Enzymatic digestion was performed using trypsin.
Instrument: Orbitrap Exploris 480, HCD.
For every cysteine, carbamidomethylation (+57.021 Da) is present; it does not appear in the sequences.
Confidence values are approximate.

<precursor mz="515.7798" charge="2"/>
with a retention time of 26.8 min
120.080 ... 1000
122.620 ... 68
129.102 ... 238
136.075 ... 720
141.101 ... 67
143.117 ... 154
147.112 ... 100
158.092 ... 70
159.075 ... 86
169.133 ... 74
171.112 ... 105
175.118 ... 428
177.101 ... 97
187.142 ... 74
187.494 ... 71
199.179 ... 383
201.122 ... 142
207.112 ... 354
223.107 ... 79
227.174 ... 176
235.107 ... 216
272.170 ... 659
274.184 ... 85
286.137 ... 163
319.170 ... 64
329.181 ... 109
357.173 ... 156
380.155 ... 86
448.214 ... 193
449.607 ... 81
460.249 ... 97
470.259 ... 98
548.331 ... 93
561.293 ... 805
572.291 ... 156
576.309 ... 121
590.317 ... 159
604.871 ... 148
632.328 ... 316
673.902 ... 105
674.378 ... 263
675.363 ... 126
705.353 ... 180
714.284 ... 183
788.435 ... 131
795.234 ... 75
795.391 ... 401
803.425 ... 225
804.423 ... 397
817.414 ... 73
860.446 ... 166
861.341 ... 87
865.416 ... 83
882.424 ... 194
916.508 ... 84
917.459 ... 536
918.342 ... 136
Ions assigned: y5 at 561.293 | y9 at 917.459 | y1 at 175.118 | y6 at 674.378 | y4 at 448.214 | y8 at 860.446 | b3 at 286.137 | b4 at 357.173 | a2 at 143.117 | y6-NH3²⁺ at 329.181 | b2 at 171.112 | b5 at 470.259 | y1-NH3 at 158.092 | y3 at 319.170
Proposed sequence: IGDALLESGR (99%)
Modified residues: none; Elemental formula: C43H75N13O16; Explained intensity: 28%; Backbone bonds with an ion: 8 of 9; Measured neutral mass: 1029.545 Da; Residues the ladder does not order: S8-G9